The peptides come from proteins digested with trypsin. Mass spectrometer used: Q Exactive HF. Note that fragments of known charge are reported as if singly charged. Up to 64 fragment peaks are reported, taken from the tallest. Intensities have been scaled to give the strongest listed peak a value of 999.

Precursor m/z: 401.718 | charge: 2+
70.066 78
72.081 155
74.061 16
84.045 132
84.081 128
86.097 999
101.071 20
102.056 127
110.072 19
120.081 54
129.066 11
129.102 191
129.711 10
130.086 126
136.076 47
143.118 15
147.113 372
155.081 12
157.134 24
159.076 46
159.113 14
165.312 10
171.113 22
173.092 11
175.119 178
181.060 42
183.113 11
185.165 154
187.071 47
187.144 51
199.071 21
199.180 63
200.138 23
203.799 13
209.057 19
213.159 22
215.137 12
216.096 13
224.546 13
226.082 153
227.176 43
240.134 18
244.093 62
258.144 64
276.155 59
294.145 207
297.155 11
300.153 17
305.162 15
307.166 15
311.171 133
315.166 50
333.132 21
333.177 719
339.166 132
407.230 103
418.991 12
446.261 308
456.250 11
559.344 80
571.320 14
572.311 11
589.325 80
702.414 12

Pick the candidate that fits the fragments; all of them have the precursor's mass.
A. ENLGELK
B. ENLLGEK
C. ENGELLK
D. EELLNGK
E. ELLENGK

Answer: B
Matches among the b and y ions: 4 for A, 6 for B, 3 for C, 1 for D and 1 for E.

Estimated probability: 99%
Marked peaks:
  84.05 imm E-H2O
  84.08 imm K-NH3
  86.10 imm L/I
  102.06 a_1
  129.10 y_1-H2O
  130.09 y_1-NH3
  143.12 int(LG-CO)
  147.11 y_1
  159.08 int(GE-CO)
  171.11 int(LG)
  187.07 int(GE)
  199.18 int(LL-CO)
  216.10 a_2
  226.08 b_2-H2O
  227.18 int(LL)
  244.09 b_2
  258.14 y_2-H2O
  276.16 y_2
  300.15 int(LGE)
  315.17 y_3-H2O
  333.18 y_3
  339.17 b_3-H2O
  446.26 y_4
  559.34 y_5